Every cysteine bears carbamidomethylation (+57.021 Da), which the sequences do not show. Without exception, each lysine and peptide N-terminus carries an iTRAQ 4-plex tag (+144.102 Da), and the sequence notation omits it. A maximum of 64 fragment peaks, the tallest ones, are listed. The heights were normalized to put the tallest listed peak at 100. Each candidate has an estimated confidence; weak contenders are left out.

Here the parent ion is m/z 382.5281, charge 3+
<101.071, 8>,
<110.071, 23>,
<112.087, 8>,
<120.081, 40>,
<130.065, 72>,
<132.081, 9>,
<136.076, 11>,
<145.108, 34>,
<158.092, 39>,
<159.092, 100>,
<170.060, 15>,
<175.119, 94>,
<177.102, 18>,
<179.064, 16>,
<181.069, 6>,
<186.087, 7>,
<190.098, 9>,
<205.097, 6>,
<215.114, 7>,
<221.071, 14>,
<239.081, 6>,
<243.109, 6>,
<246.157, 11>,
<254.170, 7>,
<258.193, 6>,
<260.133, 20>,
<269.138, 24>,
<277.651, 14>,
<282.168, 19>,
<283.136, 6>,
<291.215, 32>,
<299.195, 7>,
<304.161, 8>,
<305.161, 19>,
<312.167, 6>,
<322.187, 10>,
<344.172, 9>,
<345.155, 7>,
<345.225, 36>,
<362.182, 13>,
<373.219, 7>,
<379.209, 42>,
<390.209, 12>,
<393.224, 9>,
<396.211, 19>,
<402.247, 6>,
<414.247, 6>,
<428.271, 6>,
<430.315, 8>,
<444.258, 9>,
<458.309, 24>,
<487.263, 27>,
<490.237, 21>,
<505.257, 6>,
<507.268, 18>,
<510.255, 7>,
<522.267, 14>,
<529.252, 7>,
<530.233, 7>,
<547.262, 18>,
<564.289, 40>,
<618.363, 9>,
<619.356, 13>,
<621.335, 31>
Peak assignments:
- y1, 175.12
- y2, 322.19
- y3, 379.21
- y4, 507.27
- y5, 564.29
- b1, 282.17
- b2, 396.21
- y1-NH3, 158.09
- y2-NH3, 305.16
- y3-NH3, 362.18
- y4-NH3, 490.24
- y5-NH3, 547.26
- b2-NH3++, 190.10
- b3-NH3++, 283.14
- a1, 254.17
- int. GF-CO, 177.10
- int. GQ, 186.09
- int. GF, 205.10
- int. GQG, 243.11
- Imm-Q, 101.07
- Imm-H, 110.07
- Imm-R-NH3, 112.09
- Imm-F, 120.08
- Imm-W, 159.09
- cleaved tag, 145.11
Peptide: HNWGQGFR
Est. probability: 99%
Modifications: only the fixed ones
Mass error: -2.0 ppm
Explained intensity: 53%
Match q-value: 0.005
Species: Mus musculus
Observed mass: 1144.562 Da

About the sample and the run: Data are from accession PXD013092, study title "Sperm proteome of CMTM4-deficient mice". Sample organism: Mus musculus. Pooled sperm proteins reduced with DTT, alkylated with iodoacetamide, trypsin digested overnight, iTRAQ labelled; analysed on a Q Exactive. Experimental condition: material: sperm; itraq mix: Cmtm4 knockout and wild type. Digestion protease: trypsin. Recorded on Q Exactive.